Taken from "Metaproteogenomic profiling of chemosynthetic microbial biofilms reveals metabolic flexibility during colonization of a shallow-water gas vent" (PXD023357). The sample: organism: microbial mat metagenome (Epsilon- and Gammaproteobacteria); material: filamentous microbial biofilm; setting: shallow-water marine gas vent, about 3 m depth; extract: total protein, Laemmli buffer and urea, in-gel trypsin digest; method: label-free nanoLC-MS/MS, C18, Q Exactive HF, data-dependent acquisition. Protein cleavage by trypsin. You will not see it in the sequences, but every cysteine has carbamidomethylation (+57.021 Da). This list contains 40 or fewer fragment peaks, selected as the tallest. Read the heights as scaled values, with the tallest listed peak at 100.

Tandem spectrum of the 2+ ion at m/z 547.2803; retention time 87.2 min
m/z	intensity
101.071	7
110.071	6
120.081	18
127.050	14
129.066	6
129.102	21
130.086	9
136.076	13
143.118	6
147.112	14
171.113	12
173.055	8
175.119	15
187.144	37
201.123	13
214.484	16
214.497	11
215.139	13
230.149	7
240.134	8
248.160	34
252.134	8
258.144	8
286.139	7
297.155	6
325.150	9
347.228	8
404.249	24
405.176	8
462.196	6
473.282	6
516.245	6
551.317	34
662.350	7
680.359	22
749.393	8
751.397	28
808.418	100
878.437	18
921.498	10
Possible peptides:
1. GDLGAEFGVTK - 99%
PTMs: none; Molecular formula: C48H76N12O17; Intensity explained: 69%; Backbone bonds with an ion: 9 of 10
Peak identities: 147.112 is y1+, 248.160 is y2+, 347.228 is y3+, 404.249 is y4+, 551.317 is y5+, 680.359 is y6+, 751.397 is y7+, 808.418 is y8+, 921.498 is y9+, 173.055 is b2+, 286.139 is b3+, 129.102 is y1-H2O+, 130.086 is y1-NH3+, 230.149 is y2-H2O+, 662.350 is y6-H2O+, 325.150 is b4-H2O+, 258.144 is a3+, 101.071 is GA-CO internal, 129.066 is GA internal, 143.118 is LG-CO internal, 171.113 is LG internal, 201.123 is VT internal, 405.176 is GAEF internal, 120.081 is Imm-F